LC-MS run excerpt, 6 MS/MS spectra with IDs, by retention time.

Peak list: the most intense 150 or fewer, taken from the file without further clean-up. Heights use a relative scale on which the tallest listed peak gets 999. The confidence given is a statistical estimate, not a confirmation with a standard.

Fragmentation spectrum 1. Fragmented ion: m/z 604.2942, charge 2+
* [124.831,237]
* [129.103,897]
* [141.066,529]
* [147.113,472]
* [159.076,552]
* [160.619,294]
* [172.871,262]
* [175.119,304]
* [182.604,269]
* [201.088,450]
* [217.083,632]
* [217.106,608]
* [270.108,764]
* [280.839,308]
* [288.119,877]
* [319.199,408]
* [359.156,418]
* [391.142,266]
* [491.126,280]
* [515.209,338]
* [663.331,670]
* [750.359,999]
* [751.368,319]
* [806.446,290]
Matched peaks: 147.113 = y1 | 319.199 = y3 | 663.331 = y7 | 750.359 = y8 | 159.076 = b2 | 288.119 = b3 | 359.156 = b4 | 129.103 = y1-H2O | 141.066 = b2-H2O | 270.108 = b3-H2O | 201.088 = int(EA) | 217.083 = int(SE) | 751.368 = y8 isotope
Hits:
#1 ASEAVSSAADTAK (0.99)

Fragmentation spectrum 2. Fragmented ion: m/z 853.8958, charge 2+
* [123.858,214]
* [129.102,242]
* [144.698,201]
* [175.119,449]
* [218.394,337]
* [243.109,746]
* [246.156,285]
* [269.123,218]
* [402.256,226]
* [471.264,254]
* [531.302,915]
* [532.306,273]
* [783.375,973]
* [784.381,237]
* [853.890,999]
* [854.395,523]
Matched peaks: 175.119 = y1 | 246.156 = y2 | 402.256 = y3 | 531.302 = y4 | 243.109 = b3 | 783.375 = y7-NH3 | 532.306 = y4 isotope | 784.381 = y7-NH3 isotope
Hits:
#1 GGQASSGSFQPGDERAR (0.90)

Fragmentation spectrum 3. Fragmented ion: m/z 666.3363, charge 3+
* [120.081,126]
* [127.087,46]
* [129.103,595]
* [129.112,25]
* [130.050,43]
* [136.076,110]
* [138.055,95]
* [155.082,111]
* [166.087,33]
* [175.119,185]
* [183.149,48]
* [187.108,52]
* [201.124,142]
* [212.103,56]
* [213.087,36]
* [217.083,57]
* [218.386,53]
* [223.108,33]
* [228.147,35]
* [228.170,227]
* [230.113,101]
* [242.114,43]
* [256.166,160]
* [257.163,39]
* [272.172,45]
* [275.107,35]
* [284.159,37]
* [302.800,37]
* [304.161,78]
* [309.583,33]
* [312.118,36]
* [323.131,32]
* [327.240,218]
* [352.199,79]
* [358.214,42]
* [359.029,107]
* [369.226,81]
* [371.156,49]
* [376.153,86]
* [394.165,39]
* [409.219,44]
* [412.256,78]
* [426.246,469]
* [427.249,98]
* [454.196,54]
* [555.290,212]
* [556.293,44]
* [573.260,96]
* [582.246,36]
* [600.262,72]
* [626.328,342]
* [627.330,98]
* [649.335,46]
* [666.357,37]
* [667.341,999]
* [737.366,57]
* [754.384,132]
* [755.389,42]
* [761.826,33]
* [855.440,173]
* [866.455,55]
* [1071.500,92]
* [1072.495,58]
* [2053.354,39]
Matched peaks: 175.119 = y1 | 272.172 = y2 | 369.226 = y3 | 426.246 = y4 | 555.290 = y5 | 626.328 = y6 | 754.384 = y7 | 855.440 = y8 | 1071.500 = y10 | 228.170 = b2 | 327.240 = b3 | 352.199 = y3-NH3 | 409.219 = y4-NH3 | 737.366 = y7-NH3 | 127.087 = int(PG-CO) | 155.082 = int(PG) | 212.103 = int(TQ-H2O) | 217.083 = int(SE) | 230.113 = int(TQ) | 242.114 = int(PGS) | 371.156 = int(PGSE) | 600.262 = int(PGSETQ) | 129.112 = imm(R) | 427.249 = y4 isotope | 556.293 = y5 isotope | 627.330 = y6 isotope | 755.389 = y7 isotope | 1072.495 = y10 isotope
Hits:
#1 VKVPGSETQSETQAEGPPR (0.98)

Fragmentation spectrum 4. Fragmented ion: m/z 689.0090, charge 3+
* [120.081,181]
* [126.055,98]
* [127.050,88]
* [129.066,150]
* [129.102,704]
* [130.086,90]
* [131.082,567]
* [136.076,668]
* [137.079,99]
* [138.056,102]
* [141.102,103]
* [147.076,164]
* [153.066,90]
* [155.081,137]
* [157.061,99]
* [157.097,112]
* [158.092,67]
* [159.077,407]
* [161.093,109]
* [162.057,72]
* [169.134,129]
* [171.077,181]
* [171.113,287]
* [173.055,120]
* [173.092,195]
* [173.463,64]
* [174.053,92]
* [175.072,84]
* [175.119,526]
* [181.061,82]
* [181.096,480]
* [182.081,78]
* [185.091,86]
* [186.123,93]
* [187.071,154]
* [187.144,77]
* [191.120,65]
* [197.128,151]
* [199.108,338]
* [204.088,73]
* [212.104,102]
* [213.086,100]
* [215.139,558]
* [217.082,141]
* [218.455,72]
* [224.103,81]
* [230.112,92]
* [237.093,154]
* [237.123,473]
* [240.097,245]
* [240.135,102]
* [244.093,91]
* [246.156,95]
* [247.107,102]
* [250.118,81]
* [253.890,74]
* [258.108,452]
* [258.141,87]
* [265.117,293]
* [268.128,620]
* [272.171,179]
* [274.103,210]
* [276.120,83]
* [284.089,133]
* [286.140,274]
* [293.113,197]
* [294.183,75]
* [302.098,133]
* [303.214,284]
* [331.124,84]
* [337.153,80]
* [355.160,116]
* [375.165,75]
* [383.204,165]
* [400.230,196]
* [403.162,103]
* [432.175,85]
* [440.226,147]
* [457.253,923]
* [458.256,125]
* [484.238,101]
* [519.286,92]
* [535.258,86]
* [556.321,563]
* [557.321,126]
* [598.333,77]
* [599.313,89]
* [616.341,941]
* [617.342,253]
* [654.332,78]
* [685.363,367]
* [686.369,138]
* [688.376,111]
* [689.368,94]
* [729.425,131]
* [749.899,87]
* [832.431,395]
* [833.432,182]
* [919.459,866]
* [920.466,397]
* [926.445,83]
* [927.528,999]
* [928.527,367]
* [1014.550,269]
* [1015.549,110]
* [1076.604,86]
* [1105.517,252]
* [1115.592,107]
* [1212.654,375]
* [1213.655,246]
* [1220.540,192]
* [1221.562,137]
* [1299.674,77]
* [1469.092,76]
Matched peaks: 175.119 = y1 | 303.214 = y2 | 519.286 = y4 | 616.341 = y5 | 729.425 = y6 | 927.528 = y8 | 1014.550 = y9 | 1115.592 = y10 | 1212.654 = y11 | 1299.674 = y12 | 175.072 = b2 | 276.120 = b3 | 158.092 = y1-NH3 | 598.333 = y5-H2O | 599.313 = y5-NH3 | 157.061 = b2-H2O | 258.108 = b3-H2O | 147.076 = a2 | 268.128 = int(PTS-H2O) | 286.140 = int(PTS) | 484.238 = int(PTSPT) | 136.076 = imm(Y) | 137.079 = imm(Y) isotope | 617.342 = y5 isotope | 928.527 = y8 isotope | 1015.549 = y9 isotope | 1213.655 = y11 isotope
Hits:
#1 SSTYEPTSPTSPTLPSEKR (0.99)
Probably co-isolated: SADGESFEVGPGAR (2+, m/z 689.81): 159.077 = b2 | 246.156 = y2 | 274.103 = b3 | 331.124 = b4 | 400.230 = y4 | 457.253 = y5 | 556.321 = y6 | 685.363 = y7 | 832.431 = y8 | 919.459 = y9

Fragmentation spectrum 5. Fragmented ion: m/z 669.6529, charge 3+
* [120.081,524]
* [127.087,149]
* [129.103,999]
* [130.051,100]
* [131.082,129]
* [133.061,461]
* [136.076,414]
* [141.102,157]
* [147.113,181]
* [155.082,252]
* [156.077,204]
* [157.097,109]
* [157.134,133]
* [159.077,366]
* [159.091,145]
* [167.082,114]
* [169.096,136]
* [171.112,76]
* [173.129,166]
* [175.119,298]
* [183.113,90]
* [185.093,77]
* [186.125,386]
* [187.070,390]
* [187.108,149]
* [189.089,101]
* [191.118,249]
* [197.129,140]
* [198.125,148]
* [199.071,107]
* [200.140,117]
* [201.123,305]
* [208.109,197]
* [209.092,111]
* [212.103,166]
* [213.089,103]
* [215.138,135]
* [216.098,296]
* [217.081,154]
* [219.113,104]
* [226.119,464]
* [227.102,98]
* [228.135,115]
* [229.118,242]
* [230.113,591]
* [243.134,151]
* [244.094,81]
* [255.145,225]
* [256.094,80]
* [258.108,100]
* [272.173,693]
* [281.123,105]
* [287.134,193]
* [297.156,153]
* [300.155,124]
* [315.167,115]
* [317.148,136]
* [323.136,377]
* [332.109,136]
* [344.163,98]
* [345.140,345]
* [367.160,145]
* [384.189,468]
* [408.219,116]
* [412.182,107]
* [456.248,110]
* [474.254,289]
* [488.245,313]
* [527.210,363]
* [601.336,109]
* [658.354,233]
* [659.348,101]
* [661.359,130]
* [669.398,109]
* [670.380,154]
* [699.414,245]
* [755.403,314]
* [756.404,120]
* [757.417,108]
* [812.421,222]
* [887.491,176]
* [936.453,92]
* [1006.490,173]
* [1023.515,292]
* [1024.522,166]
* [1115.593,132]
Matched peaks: 175.119 = y1 | 272.173 = y2 | 488.245 = y4 | 601.336 = y5 | 658.354 = y6 | 755.403 = y7 | 812.421 = y8 | 1023.515 = y10 | 159.077 = b2 | 216.098 = b3 | 345.140 = b4 | 255.145 = y2-NH3 | 384.189 = y3-NH3 | 1006.490 = y10-NH3 | 131.082 = a2 | 317.148 = a4 | 212.103 = int(GPG) | 258.108 = int(AGE) | 297.156 = int(PQA) | 300.155 = int(GEI) | 412.182 = int(PQAD) | 527.210 = int(PQADD) | 756.404 = y7 isotope | 1024.522 = y10 isotope
Hits:
#1 SAGEIPQADDPNGPGLSEPR (0.99)

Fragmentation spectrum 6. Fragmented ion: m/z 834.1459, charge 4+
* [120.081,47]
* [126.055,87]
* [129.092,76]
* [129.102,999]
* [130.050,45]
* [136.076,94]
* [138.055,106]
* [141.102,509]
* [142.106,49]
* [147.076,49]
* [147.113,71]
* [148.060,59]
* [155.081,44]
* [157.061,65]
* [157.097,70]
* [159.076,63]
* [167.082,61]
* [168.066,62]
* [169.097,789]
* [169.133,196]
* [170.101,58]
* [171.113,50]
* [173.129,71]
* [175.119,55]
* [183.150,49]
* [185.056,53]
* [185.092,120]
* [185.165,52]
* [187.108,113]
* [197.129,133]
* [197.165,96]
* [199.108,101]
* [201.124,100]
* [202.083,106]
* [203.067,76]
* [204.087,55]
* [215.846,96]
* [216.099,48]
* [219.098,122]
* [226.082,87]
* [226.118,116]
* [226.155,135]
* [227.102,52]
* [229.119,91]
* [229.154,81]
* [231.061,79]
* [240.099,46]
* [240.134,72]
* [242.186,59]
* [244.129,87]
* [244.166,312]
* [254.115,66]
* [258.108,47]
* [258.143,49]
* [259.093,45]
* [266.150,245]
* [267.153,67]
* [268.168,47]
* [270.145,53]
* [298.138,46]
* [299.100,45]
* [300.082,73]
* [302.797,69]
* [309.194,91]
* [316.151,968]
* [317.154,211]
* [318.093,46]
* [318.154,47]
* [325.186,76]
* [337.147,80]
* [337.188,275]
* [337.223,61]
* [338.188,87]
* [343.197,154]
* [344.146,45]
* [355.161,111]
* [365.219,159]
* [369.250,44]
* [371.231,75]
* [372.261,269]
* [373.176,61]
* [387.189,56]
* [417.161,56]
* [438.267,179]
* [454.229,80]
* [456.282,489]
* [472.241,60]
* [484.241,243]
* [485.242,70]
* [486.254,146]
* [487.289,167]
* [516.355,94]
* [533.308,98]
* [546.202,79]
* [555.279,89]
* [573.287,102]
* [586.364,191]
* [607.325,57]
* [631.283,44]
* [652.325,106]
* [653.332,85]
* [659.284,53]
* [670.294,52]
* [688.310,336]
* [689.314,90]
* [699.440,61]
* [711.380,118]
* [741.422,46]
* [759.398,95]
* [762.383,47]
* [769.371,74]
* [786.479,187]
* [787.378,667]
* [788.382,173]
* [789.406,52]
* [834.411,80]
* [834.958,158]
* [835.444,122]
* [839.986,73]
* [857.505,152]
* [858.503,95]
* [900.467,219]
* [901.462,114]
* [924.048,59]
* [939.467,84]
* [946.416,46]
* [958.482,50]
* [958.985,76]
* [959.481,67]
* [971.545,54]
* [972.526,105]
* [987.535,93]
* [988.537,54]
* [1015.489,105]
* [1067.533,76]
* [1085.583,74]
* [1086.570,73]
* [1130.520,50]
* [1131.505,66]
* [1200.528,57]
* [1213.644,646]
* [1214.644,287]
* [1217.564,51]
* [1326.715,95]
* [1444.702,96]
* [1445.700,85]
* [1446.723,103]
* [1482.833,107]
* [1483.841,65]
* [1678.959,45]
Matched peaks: 147.113 = y1 | 244.166 = y2 | 372.261 = y3 | 487.289 = y4 | 586.364 = y5 | 699.440 = y6 | 786.479 = y7 | 857.505 = y8 | 971.545 = y9 | 1085.583 = y10 | 1444.702 = y13 | 958.482 = y18^2 | 242.186 = b2 | 371.231 = b3 | 486.254 = b4 | 573.287 = b5 | 688.310 = b6 | 787.378 = b7 | 900.467 = b8 | 1015.489 = b9 | 1130.520 = b10 | 1217.564 = b11 | 129.102 = y1-H2O | 226.155 = y2-H2O | 555.279 = b5-H2O | 670.294 = b6-H2O | 769.371 = b7-H2O | 1200.528 = b11-NH3 | 300.082 = int(DSD-H2O) | 318.093 = int(DSD) | 343.197 = int(VDK) | 344.146 = int(IDD) | 417.161 = int(DSDV) | 456.282 = int(IVDK) | 472.241 = int(PSSTV) | 689.314 = b6 isotope | 788.382 = b7 isotope | 858.503 = y8 isotope | 958.985 = y18^2 isotope | 959.481 = y18^2 2nd isotope | 1445.700 = y13 isotope
Hits:
#1 KLEDSDVIDDSNSPSSTVTEENNASIVDKPK (0.90)

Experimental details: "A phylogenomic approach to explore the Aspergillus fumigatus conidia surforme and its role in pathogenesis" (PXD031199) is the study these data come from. Trypsin shaving of 1e9 conidia for 5 min at 37 C, filtered, acidified, dried; nanoLC (C18, 90 min gradient) on Q Exactive HF, Top15 DDA, positive mode. Conditions of this sample: material: conidial surface peptides (trypsin shaving); medium: potato dextrose agar. Proteolytic enzyme: trypsin. What were the spectra measured on? Q Exactive HF.